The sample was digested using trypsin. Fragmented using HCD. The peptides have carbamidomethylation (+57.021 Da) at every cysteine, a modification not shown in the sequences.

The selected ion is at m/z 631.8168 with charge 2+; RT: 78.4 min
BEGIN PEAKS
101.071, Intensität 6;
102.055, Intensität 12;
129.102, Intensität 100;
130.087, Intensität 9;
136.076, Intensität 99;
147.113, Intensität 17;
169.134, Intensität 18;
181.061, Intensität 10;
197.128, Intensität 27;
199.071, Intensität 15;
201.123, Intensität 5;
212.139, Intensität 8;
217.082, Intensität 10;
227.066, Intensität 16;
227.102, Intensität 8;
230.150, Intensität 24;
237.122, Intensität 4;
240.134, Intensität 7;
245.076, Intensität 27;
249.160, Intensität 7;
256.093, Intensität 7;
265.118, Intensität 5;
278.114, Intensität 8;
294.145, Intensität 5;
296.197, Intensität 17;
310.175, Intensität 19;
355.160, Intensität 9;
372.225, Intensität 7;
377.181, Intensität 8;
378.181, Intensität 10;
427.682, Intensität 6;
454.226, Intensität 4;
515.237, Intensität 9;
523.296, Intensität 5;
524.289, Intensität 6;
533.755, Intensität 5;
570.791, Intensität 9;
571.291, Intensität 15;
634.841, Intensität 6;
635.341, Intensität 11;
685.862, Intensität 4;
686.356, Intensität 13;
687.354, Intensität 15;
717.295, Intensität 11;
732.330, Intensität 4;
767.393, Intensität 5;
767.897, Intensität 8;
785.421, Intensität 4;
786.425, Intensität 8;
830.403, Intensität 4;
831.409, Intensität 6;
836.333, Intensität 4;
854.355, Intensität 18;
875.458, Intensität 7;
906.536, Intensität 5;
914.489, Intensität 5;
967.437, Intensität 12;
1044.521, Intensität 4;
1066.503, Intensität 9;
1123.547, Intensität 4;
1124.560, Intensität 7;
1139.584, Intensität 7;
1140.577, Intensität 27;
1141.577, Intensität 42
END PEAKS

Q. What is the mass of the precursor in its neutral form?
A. The expression (m/z − 1.00728) × 2 evaluates to 1261.619 Da.

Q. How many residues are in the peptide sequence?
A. Number of residues: 11.

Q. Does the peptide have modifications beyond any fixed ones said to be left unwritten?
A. No, nothing to report.

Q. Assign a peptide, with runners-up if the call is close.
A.
  PVVLHSDHCAK | 99%

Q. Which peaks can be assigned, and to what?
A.
147.113,y1
378.181,y3
515.237,y4
717.295,y6
854.355,y7
427.682,y7 2+
967.437,y8
1066.503,y9
533.755,y9 2+
197.128,b2
296.197,b3
129.102,y1-H2O
130.087,y1-NH3
201.123,y2-NH3
169.134,a2

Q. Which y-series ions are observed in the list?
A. y1, y3, y4, y6, y7, y8 and y9.

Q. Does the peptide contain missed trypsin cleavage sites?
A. None present.

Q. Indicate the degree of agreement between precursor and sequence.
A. By calculation the m/z is 631.8191, which means an error of -3.7 ppm.